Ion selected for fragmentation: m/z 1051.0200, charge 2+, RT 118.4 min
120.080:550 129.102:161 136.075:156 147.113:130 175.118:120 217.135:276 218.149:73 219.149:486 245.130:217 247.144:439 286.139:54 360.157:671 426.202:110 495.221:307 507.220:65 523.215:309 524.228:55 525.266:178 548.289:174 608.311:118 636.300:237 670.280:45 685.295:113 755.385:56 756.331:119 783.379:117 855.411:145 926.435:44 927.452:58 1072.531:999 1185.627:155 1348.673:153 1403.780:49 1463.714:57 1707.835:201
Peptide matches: {"FVFPFDYLPAEQVC(cam)AVAK": "99%"}
Elemental formula: C101H145N21O26S
Backbone bonds with an ion: 9 of 17
Organism: Rattus norvegicus
Measured neutral mass: 2100.025 Da
Order not shown by the fragments: F1-V2, P4-F5, P9-V13, C14-V16
What each peak is: 147.113 [y1], 218.149 [y2], 548.289 [y5], 1072.531 [y10], 1185.627 [y11], 1348.673 [y12], 1463.714 [y13], 1707.835 [y15], 247.144 [b2], 129.102 [y1-H2O], 219.149 [a2], 360.157 [PFD internal], 507.220 [FPFD internal], 523.215 [PFDY internal], 525.266 [PAEQV internal], 636.300 [PFDYL internal], 685.295 [PAEQVC(cam) internal], 120.080 [imm F], 136.075 [imm Y]

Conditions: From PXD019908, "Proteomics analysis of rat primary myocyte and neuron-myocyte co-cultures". The sample under study is from Rattus norvegicus. The protease here was trypsin. Analysis was carried out on Q Exactive.